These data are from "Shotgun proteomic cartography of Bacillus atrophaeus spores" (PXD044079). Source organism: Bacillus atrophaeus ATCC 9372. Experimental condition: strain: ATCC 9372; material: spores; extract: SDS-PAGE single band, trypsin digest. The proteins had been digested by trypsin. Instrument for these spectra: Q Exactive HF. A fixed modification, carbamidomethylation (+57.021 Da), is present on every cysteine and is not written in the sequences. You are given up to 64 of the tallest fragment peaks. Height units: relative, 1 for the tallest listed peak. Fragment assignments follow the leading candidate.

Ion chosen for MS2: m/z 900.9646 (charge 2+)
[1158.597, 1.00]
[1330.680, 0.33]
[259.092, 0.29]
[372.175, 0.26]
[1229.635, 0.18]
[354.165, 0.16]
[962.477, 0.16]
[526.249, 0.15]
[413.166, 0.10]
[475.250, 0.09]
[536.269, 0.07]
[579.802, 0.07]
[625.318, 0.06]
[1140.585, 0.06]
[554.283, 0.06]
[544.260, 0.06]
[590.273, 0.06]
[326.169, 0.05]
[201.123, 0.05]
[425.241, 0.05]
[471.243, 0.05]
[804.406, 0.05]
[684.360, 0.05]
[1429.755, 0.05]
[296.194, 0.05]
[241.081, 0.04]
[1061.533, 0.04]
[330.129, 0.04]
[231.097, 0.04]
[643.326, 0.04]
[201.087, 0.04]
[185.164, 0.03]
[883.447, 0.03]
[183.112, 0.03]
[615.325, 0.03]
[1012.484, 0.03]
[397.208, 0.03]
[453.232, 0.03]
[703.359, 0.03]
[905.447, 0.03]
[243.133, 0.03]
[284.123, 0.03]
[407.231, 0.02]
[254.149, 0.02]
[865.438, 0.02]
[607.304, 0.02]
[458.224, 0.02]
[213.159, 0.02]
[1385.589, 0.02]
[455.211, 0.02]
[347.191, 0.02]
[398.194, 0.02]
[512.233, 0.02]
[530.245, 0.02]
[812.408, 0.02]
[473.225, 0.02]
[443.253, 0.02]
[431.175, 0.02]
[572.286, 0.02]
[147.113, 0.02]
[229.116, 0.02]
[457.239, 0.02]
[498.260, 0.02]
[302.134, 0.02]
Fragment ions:
147.113,y1 +K
347.191,y3 +AE
475.250,y4 +Q
590.273,y5 +D
703.359,y6 +L
804.406,y7 +T
905.447,y8 +T
453.232,y8++
962.477,y9 +G
1158.597,y11 +PV
579.802,y11++
1229.635,y12 +A
615.325,y12++
1330.680,y13 +T
1429.755,y14 +V
259.092,b2 +EE
372.175,b3 +L
471.243,b4 +V
572.286,b5 +T
643.326,b6 +A
457.239,y4-H2O
458.224,y4-NH3
473.225,y9-NH3++
1140.585,y11-H2O
241.081,b2-H2O
354.165,b3-H2O
554.283,b5-H2O
625.318,b6-H2O
231.097,a2
183.112,int. VT-H2O
185.164,int. LV-CO
201.087,int. AE
201.123,int. VT
213.159,int. LV
229.116,int. LD
243.133,int. EL
254.149,int. PVG
Best match: EELVTAPVGTTLDQAEK (0.99)
Formula: C77H129N19O30; Error: -0.3 ppm; Cleavages seen: 13 of 16; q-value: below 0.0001; Protein: Inosine-5'-monophosphate dehydrogenase (guaB, A0ABM5M3C1); Residues: 160-176; Protein's organism: Bacillus atrophaeus; Precursor neutral mass: 1799.915 Da; Residues the ladder does not order: P7-V8, A15-E16